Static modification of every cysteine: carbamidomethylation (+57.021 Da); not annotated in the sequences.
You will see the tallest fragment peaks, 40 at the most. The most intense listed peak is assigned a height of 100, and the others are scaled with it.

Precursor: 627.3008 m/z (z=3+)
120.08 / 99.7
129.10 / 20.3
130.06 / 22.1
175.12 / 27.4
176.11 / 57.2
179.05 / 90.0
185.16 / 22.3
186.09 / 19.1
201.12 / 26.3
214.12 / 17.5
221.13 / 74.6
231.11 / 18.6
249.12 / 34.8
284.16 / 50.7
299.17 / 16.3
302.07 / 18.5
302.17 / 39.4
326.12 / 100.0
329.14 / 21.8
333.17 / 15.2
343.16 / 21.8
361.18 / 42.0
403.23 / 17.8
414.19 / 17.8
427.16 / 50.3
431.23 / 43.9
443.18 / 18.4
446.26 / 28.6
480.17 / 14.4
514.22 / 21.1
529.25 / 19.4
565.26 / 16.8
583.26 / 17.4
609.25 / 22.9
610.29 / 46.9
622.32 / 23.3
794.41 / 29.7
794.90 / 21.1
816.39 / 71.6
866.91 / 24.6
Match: FTSGEDPTKGIDADIGEK, 90%
Chemical formula: C80H126N20O32 | Error: -2.2 ppm | Matched intensity: 30% | Backbone bonds with an ion: 5 of 17 | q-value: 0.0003 | Species: Liquorilactobacillus hordei | Measured neutral mass: 1878.881 Da | Residues whose order the peaks leave open: S3-D6, P7-D14, G16-K18
Marked peaks:
120.08 / 99.7 "imm(F)"
129.10 / 20.3 "y1-H2O"
130.06 / 22.1 "?"
175.12 / 27.4 "?"
176.11 / 57.2 "?"
179.05 / 90.0 "?"
185.16 / 22.3 "?"
186.09 / 19.1 "?"
201.12 / 26.3 "?"
214.12 / 17.5 "?"
221.13 / 74.6 "a2"
231.11 / 18.6 "b2-H2O"
249.12 / 34.8 "b2"
284.16 / 50.7 "?"
299.17 / 16.3 "?"
302.07 / 18.5 "?"
302.17 / 39.4 "?"
326.12 / 100.0 "?"
329.14 / 21.8 "?"
333.17 / 15.2 "y3"
343.16 / 21.8 "?"
361.18 / 42.0 "?"
403.23 / 17.8 "?"
414.19 / 17.8 "?"
427.16 / 50.3 "?"
431.23 / 43.9 "?"
443.18 / 18.4 "?"
446.26 / 28.6 "y4"
480.17 / 14.4 "?"
514.22 / 21.1 "?"
529.25 / 19.4 "?"
565.26 / 16.8 "?"
583.26 / 17.4 "?"
609.25 / 22.9 "?"
610.29 / 46.9 "?"
622.32 / 23.3 "y12(2+)"
794.41 / 29.7 "?"
794.90 / 21.1 "?"
816.39 / 71.6 "y16(2+)"
866.91 / 24.6 "y17(2+)"

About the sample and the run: Conditions of this sample: organism: Liquorilactobacillus hordei; strain: TMW 1.1822; material: whole culture cells; treatment: none (single culture); time: 10 hour; medium: water kefir medium. The protein sample was treated with trypsin for digestion. Setup: Q Exactive HF, HCD.